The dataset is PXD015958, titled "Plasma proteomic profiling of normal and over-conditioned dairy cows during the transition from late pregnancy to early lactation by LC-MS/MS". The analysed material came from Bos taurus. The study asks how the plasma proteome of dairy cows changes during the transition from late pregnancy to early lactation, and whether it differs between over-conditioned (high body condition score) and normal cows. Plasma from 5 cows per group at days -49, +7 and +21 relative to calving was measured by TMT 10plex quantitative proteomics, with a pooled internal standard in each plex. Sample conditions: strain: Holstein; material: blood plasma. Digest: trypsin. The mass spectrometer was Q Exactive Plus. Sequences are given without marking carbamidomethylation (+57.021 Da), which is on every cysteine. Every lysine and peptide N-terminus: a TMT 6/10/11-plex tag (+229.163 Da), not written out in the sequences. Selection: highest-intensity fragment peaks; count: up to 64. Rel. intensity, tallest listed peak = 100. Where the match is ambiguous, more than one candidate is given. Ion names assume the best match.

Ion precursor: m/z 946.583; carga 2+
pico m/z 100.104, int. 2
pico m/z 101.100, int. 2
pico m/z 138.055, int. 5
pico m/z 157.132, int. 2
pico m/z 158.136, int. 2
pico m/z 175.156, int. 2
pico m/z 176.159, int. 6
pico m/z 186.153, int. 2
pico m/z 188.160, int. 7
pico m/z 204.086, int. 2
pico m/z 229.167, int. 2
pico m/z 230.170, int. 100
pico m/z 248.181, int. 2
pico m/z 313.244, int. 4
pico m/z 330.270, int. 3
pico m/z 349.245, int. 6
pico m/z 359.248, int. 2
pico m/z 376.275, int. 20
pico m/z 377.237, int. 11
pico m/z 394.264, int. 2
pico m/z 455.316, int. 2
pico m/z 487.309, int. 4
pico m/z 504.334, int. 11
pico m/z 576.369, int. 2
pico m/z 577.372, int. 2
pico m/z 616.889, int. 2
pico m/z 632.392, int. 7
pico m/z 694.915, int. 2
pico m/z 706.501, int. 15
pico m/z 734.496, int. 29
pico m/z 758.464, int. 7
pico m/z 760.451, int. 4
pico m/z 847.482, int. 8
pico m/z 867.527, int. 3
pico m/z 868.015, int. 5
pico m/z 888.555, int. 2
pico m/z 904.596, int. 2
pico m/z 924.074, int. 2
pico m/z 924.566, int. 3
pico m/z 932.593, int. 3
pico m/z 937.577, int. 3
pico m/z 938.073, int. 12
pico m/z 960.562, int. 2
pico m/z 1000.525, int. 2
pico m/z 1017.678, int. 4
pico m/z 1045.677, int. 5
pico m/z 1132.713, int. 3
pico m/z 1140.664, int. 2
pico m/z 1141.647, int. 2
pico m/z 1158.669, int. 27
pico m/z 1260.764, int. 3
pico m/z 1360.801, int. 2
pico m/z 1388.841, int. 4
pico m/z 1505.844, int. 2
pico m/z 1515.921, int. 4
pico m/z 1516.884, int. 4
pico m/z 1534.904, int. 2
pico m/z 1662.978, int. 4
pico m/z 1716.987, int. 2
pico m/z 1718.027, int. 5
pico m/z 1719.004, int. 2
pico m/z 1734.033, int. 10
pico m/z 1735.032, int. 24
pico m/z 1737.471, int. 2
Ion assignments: cleaved tag = 230.17, a1 = 349.25, y1-NH3 = 359.25, y1 = 376.28, b1 = 377.24, internal-KP = 455.32, y2-NH3 = 487.31, y2 = 504.33, y3 = 632.39, b8++ = 694.92, a2 = 706.50, b2 = 734.50, y9++ = 758.46, y4 = 760.45, y5 = 847.48, a4 = 904.60, b4 = 932.59, precursor-H2O++ = 937.58, precursor-NH3++ = 938.07, y6 = 960.56, a5 = 1017.68, b5 = 1045.68, b6 = 1132.71, y8-H2O = 1140.66, y8-NH3 = 1141.65, y8 = 1158.67, b7 = 1260.76, y9 = 1515.92, b9 = 1516.88
Putative IDs:
  FKPTLSQQQK 99%
Mods: only the fixed ones
Formula: C78[13C]12H149N18[15N]3O22
Share of listed intensity explained: 71%
Bond coverage: 8 of 9
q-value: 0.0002
Taxon: Bos taurus
Order not shown by the fragments: P3-T4